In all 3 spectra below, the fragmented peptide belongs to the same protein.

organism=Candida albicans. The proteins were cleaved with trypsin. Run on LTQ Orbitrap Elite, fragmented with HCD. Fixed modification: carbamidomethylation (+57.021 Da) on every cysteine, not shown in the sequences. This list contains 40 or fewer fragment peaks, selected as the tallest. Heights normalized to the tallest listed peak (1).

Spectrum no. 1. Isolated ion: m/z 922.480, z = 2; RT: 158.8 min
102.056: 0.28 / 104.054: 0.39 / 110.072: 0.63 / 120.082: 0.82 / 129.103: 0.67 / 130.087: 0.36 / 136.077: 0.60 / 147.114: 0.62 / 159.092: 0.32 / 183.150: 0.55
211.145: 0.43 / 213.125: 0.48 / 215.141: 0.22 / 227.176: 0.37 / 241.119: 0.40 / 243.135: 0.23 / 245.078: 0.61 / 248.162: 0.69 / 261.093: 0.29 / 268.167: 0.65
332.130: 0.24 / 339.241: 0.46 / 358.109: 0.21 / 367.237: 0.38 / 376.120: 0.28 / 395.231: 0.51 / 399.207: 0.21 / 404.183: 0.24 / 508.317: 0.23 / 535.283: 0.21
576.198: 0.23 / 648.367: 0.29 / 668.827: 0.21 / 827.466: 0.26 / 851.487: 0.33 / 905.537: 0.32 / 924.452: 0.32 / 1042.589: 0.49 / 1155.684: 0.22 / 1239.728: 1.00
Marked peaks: y1 +K at 147.114, y2 +T at 248.162, y3 +F at 395.231, y4 +L at 508.317, y7 +HFL at 905.537, y8 +H at 1042.589, y9 +I at 1155.684, b2 +ED at 245.078, b3 +M at 376.120, b5 +EA at 576.198, b11++ at 668.827, y1-H2O at 129.103, y1-NH3 at 130.087, b3-H2O at 358.109, a1 at 102.056, int LI at 227.176, int ME at 261.093, int MEA at 332.130, int IHHF at 535.283, M immonium at 104.054, H immonium at 110.072, F immonium at 120.082
Proposed peptides:
  EDMEALIHHFLLFTK, 99%

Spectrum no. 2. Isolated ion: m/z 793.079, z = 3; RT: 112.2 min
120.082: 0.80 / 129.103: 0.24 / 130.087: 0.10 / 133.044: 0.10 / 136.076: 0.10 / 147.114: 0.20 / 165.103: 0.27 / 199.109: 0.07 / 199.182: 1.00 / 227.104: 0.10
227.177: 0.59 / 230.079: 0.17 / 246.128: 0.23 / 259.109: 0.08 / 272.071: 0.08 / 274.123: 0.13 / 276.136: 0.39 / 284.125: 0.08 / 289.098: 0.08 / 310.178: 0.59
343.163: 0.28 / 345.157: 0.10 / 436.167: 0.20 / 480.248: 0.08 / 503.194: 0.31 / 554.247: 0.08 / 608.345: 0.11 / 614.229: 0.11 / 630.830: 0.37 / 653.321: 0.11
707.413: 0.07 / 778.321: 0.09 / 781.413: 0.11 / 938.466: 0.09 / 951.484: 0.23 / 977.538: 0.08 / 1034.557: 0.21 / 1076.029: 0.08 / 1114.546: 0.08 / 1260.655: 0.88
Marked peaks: y1 +K at 147.114, y2 +Y at 310.178, y4 +ED at 554.247, y5 +V at 653.321, y6 +K at 781.413, y8 +PV at 977.538, y9 +G at 1034.557, y11 +PE at 1260.655, y11++ at 630.830, y16++ at 938.466, y18++ +FQ at 1076.029, b2 +II at 227.177, y1-H2O at 129.103, y1-NH3 at 130.087, a2 at 199.182, int PE-CO at 199.109, int PE at 227.104, int ND at 230.079, int CI-CO at 246.128, int CI at 274.123, int FQ at 276.136, int PEG at 284.125, int QC at 289.098, int IND at 343.163, int FQC at 436.167, int PEGPV at 480.248, int CIND at 503.194, int PEGPVK at 608.345, F immonium at 120.082, C(cam) immonium at 133.044, Y immonium at 136.076
Proposed peptides:
  IIFQCINDIPEGPVKVEDYK, 99%

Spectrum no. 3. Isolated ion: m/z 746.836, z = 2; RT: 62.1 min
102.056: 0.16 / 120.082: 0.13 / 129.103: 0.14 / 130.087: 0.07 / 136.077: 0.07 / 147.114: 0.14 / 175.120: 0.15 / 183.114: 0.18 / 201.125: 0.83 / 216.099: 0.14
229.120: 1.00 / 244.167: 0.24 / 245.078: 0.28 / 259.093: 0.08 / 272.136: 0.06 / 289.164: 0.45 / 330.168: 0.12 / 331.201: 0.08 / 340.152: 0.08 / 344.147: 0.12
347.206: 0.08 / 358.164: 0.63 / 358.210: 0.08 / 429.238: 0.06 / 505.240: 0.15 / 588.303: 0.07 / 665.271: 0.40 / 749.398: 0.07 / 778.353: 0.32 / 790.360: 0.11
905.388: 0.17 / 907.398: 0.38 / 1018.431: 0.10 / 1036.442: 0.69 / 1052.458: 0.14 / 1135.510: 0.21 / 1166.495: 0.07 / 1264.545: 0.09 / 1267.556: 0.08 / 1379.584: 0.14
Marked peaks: y1 +R at 175.120, y2 +N at 289.164, y4 +TD at 505.240, y5 +C at 665.271, y6 +L at 778.353, y7 +E at 907.398, y8 +E at 1036.442, y9 +V at 1135.510, y10 +E at 1264.545, y11 +D at 1379.584, b2 +ID at 229.120, b3 +E at 358.164, y2-NH3 at 272.136, y8-H2O at 1018.431, b3-H2O at 340.152, a2 at 201.125, a3 at 330.168, int DE at 245.078, int EE at 259.093, int DEV at 344.147, E immonium at 102.056
Proposed peptides:
  IDEVEELCTDNR, 99%

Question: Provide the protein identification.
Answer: Nuc2p (NUC2, Q5AH07).

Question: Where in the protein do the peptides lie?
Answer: IDEVEELCTDNR (270-281), IIFQCINDIPEGPVKVEDYK (358-377), EDMEALIHHFLLFTK (388-402).

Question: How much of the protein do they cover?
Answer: Residues covered: 47; residues in the protein: 478; coverage: 10%.